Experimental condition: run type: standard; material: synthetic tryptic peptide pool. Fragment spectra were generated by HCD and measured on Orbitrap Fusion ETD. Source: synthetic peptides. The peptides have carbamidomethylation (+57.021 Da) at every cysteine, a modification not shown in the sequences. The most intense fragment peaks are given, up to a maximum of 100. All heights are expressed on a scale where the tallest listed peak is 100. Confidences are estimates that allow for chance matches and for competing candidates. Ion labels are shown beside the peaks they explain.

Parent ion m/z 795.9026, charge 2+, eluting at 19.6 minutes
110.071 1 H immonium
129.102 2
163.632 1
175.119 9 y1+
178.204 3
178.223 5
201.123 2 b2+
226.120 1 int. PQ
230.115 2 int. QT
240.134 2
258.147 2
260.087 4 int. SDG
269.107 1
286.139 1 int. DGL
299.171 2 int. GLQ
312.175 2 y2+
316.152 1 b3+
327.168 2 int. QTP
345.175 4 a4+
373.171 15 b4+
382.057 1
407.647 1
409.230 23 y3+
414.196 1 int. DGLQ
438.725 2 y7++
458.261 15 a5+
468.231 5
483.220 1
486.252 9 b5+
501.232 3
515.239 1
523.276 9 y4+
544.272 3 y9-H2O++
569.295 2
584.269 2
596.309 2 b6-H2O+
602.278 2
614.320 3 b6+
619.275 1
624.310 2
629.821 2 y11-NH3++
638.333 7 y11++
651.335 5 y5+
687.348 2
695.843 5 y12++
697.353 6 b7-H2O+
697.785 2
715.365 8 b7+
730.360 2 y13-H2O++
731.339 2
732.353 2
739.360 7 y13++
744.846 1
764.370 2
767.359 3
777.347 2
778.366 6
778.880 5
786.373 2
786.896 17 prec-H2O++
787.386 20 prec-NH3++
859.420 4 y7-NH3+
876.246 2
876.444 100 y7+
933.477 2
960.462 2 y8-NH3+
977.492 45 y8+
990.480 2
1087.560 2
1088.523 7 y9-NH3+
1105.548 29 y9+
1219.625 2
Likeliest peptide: LSDGLQTPQQNPHR
Certainty: 99%
Calculated mass: 1589.7910 Da
Matched intensity: 83%
Bonds covered: 12 of 13
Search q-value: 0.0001
Precursor neutral mass: 1589.791 Da